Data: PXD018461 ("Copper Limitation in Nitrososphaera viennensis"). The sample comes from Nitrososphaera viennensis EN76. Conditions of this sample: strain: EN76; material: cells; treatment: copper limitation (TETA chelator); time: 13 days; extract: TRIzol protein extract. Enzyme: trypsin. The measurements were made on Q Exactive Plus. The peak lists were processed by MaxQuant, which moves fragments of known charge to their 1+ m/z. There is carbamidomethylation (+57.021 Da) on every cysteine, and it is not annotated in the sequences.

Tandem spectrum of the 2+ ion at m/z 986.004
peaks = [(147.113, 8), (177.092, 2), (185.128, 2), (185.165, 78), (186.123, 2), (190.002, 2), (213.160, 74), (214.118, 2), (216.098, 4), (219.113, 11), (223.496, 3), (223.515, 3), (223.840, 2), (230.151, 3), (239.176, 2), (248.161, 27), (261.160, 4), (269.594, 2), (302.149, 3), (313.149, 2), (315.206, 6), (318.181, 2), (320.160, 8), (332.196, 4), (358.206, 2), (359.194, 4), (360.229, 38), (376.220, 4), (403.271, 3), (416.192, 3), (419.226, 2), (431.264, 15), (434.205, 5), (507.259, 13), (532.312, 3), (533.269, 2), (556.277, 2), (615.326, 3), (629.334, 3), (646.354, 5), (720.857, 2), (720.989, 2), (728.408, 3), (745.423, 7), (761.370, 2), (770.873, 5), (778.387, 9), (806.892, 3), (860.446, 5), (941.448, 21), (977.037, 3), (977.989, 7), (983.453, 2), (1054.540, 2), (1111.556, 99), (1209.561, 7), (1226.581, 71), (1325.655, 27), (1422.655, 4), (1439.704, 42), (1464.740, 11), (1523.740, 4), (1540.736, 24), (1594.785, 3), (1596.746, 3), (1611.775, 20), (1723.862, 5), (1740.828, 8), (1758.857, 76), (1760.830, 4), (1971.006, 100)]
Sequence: VIFATNVDGIYRDMQTK
ID confidence: confident
Molecular formula: C87H139N23O27S; Monoisotopic mass: 1969.9931 Da; Share of listed intensity explained: 92%; Bond coverage: 14 of 16; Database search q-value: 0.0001; Precursor neutral mass: 1969.993 Da
Peak labels: 147.113 [y1 +K]; 248.161 [y2 +T]; 376.220 [y3 +Q]; 507.259 [y4 +M]; 778.387 [y6 +RD]; 941.448 [y7 +Y]; 1054.540 [y8 +I]; 1111.556 [y9 +G]; 556.277 [y9^2+]; 1226.581 [y10 +D]; 1325.655 [y11 +V]; 1439.704 [y12 +N]; 1540.736 [y13 +T]; 770.873 [y13^2+]; 1611.775 [y14 +A]; 1758.857 [y15 +F]; 213.160 [b2 +VI]; 360.229 [b3 +F]; 431.264 [b4 +A]; 532.312 [b5 +T]; 646.354 [b6 +N]; 745.423 [b7 +V]; 860.446 [b8 +D]; 1464.740 [b13]; 1723.862 [b15 +MQ]; 230.151 [y2-H2O]; 358.206 [y3-H2O]; 359.194 [y3-NH3]; 761.370 [y6-NH3]; 1209.561 [y10-NH3]; 1422.655 [y12-NH3]; 1740.828 [y15-H2O]; 629.334 [b6-NH3]; 185.165 [a2]; 403.271 [a4]; 1971.006 [prec]; 186.123 [internal NV-CO]; 214.118 [internal NV]; 216.098 [internal TN]; 219.113 [internal FA]; 261.160 [internal IF]; 302.149 [internal FAT-H2O]; 320.160 [internal FAT]; 332.196 [internal IFA]; 434.205 [internal FATN]